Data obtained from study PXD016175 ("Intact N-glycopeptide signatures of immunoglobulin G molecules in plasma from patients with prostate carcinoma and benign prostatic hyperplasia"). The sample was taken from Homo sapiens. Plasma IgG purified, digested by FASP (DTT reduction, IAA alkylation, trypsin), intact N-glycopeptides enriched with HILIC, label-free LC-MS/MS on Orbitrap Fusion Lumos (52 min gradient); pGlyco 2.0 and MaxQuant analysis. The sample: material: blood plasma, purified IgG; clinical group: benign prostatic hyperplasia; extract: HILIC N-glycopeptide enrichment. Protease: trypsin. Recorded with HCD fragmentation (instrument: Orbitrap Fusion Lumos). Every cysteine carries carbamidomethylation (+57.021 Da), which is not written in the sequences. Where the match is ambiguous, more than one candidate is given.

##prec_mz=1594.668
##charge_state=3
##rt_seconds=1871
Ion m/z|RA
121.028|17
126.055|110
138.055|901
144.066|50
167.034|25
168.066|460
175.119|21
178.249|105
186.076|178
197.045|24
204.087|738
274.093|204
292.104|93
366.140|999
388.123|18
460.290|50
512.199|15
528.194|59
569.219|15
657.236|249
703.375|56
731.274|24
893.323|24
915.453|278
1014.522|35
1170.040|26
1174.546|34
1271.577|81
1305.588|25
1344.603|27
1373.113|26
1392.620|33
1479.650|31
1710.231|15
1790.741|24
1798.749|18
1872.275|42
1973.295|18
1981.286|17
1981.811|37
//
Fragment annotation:
175.119: y1
460.290: y4
703.375: y6
915.453: y8
1014.522: y9
1174.546: y10
1305.588: y11
1392.620: y12
1479.650: y13
138.055: HexNAc fragment
144.066: HexNAc fragment
168.066: HexNAc-2H2O
186.076: HexNAc-H2O
204.087: HexNAc
366.140: HexHexNAc
512.199: HexHexNAcFuc
528.194: Hex2HexNAc
1170.040: Y0++
1271.577: Y1++
1344.603: Y1+Fuc++
1373.113: Y2++
Possible peptides:
1. GLTFQQNASSMCVPDQDTAIR, glycosylated (about 2442 Da of glycan, composition uncertain), taking the precursor as the M+1 isotope peak, highly likely, 90%